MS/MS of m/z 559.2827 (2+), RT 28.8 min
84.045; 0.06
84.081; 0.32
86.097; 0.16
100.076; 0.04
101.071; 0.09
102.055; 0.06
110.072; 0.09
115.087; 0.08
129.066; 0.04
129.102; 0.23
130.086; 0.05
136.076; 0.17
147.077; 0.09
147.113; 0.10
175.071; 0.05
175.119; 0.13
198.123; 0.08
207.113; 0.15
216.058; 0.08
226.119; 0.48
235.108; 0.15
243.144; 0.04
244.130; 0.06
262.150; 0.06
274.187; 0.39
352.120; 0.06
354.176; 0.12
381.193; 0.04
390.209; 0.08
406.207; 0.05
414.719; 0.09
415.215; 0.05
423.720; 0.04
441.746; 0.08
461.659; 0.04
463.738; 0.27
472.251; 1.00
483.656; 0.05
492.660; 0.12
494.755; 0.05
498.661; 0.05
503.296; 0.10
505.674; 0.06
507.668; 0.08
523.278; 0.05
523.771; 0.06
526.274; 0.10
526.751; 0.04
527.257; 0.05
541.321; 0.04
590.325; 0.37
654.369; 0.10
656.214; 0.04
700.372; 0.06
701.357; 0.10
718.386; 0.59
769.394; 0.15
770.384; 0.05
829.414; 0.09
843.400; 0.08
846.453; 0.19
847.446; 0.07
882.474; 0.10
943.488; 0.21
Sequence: SSPQQSLQSR (prob. 0.99)
Modified residues: none
Chemical formula: C44H76N16O18
Calculated monoisotopic mass: 1116.5523 Da
Precursor mass error: -1.3 ppm
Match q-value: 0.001
Order not fixed by the main ion series: none
Labelled peaks:
Q-NH3 immonium: 84.05
L/I immonium: 86.10
Q immonium: 101.07
a(2): 147.08
b(2): 175.07
y(1): 175.12
int. PQ-CO: 198.12
int. PQ: 226.12
a(3): 244.13
y(2): 262.15
int. PQQ: 354.18
y(3): 390.21
y(7)-H2O++: 414.72
y(7)-NH3++: 415.22
y(7)++: 423.72
y(8)-NH3++: 463.74
y(8)++: 472.25
y(4): 503.30
y(5): 590.33
y(6)-H2O: 700.37
y(6)-NH3: 701.36
y(6): 718.39
y(7)-NH3: 829.41
y(7): 846.45
y(8): 943.49

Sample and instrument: In terms of species, the sample is from Segatella baroniae B14. Sample details: strain: B14; material: cells; medium: M2-B. Cleavage enzyme: trypsin. Spectra were recorded on Q Exactive HF using HCD fragmentation.